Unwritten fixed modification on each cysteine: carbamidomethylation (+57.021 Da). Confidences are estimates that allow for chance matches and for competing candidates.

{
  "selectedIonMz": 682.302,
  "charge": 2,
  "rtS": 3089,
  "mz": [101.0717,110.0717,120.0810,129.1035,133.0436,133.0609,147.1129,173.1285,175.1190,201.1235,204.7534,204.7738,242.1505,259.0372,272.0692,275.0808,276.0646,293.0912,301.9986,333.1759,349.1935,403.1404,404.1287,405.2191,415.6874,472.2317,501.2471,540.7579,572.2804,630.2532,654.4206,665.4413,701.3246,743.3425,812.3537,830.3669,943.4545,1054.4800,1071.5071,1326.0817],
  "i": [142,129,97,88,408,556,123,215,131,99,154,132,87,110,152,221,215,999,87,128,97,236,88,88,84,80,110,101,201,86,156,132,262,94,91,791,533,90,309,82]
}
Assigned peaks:
133.0609: y1
293.0912: y2
201.1235: b2
501.2471: b4
572.2804: b5
701.3246: b6
830.3669: b7
415.6874: b7²⁺
943.4545: b8
472.2317: b8²⁺
1071.5071: b9
275.0808: y2-H2O
276.0646: y2-NH3
403.1404: y3-H2O
404.1287: y3-NH3
812.3537: b7-H2O
1054.4800: b9-NH3
173.1285: a2
242.1505: int(IQ)
101.0717: Imm-Q
110.0717: Imm-H
133.0436: Imm-C(cam)
Sequence: TVYHAEEIQCN (99%)
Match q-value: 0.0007
Protein: Cysteine and glycine-rich protein 3 (CSRP3, P50461)
Measured neutral mass: 1362.589 Da
Specificity: one end was not made by the enzyme
Residues the ladder does not order: T1-V2, Y3-H4

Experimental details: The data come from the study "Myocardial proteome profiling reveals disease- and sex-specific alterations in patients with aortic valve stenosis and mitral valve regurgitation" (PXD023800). Taxon: Homo sapiens. Sample details: run type: pooled QC; method: Q Exactive HF-X, label-free data-dependent acquisition, unfractionated. Proteins were cut into peptides with trypsin. MS/MS fragmentation: HCD.